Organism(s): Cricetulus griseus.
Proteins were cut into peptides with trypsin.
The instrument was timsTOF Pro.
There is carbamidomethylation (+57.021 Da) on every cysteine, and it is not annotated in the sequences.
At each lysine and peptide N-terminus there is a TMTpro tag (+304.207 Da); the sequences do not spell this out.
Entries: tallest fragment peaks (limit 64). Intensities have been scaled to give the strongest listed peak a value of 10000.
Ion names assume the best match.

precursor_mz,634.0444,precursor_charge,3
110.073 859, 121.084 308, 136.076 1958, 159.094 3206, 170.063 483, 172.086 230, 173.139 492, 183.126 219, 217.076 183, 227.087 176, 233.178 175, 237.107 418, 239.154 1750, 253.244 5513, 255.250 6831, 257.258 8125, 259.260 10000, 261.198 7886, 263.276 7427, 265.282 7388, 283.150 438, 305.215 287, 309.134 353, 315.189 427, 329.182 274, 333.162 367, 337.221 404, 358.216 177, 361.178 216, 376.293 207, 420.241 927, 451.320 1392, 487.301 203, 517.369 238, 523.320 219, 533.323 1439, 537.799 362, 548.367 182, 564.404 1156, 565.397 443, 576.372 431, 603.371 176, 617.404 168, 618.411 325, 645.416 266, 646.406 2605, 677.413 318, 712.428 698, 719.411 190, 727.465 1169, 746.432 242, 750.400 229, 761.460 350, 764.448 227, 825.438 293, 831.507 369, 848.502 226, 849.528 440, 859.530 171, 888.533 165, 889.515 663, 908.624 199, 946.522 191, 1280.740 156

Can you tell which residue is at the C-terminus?
K = lysine.

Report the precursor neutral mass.
Result 1899.111 Da; calc: (m/z − 1.00728) × 3.

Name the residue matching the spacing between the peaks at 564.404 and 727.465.
The residue matching the gap of 163.061 is tyrosine (Y), residue mass 163.063.

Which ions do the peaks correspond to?
451.320 (y1 +K); 564.404 (y2 +L); 727.465 (y3 +Y); 420.241 (b1 +D); 533.323 (b2 +L); 646.406 (b3 +L); 889.515 (b5 +WG); 618.411 (a3); 136.076 (Y immonium); 159.094 (W immonium); 305.215 (intact tag)

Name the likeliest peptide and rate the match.
DLLWGNAVYLK
P(correct): 99%
Other contenders: -

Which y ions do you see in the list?
y1, y2 and y3.